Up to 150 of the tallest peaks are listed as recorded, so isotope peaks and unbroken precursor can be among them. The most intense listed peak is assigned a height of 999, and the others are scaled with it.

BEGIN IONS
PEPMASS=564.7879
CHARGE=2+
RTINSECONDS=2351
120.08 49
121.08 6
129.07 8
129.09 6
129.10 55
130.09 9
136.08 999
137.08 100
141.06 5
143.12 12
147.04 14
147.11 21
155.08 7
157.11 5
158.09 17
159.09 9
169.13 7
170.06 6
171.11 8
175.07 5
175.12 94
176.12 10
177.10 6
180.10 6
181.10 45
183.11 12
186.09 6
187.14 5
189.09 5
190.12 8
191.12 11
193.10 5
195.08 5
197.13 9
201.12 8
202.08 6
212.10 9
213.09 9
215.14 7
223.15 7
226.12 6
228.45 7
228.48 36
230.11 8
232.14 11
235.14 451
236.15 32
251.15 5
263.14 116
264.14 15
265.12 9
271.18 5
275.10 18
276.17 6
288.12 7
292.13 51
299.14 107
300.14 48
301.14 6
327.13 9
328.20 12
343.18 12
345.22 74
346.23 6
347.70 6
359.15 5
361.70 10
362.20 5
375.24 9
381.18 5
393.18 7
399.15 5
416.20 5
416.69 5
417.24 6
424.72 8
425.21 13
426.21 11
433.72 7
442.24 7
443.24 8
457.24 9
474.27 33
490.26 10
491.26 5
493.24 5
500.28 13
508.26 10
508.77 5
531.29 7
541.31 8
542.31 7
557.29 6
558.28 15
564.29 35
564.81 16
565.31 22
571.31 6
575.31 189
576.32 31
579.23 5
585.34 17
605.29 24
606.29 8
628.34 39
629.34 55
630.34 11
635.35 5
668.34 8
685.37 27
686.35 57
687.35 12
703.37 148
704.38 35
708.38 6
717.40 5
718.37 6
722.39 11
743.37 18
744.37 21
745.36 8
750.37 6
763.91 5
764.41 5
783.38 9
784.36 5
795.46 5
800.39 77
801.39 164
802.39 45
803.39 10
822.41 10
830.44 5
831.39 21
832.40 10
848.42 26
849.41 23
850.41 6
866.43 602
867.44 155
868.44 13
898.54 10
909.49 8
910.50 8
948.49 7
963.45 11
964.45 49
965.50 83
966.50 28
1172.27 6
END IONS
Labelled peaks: y1+ +R at 175.12, y3+ +GI at 345.22, y4+ +E at 474.27, y5+ +T at 575.31, y6+ +Q at 703.37, y7+ +Y at 866.43, y7++ at 433.72, y8+ +V at 965.50, b2+ +YV at 263.14, y1-H2O+ at 157.11, y1-NH3+ at 158.09, y2-NH3+ at 271.18, y3-NH3+ at 328.20, y4-NH3+ at 457.24, y5-NH3+ at 558.28, y6-H2O+ at 685.37, y6-NH3+ at 686.35, y6-H2O++ at 343.18, y7-H2O+ at 848.42, y7-H2O++ at 424.72, y7-NH3++ at 425.21, y8-NH3+ at 948.49, a2+ at 235.14, internal GI-CO at 143.12, internal GI at 171.11, internal QT-H2O at 212.10, internal QT at 230.11, internal TEG at 288.12, internal YQ at 292.13, internal QTE at 359.15, internal YQT at 393.18, imm. Y at 136.08, imm. Y isotope at 137.08, y1+ isotope at 176.12, a2+ isotope at 236.15, b2+ isotope at 264.14, y3+ isotope at 346.23, y5+ isotope at 576.32, y6-NH3+ isotope at 687.35, y6+ isotope at 704.38, y7+ isotope at 867.44, y7+ 2nd isotope at 868.44, y8+ isotope at 966.50
Peptide candidates:
1. YVYQTEGIR (99%)
Precursor error: +0.1 ppm; Bond coverage: 7 of 8; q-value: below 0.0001; Source protein: Solute carrier family 25 member 33 (SLC25A33, Q9BSK2); Organism: Homo sapiens; Residues whose order the peaks leave open: G7-I8

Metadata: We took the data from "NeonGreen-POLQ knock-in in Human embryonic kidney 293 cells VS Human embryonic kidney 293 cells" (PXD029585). Sample from Homo sapiens. Sample details: strain: HEK-293T; material: nuclear extract; extract: mNeonGreen-Trap immunoprecipitation. Digestion was done with trypsin. These are HCD spectra acquired on Orbitrap Exploris 480.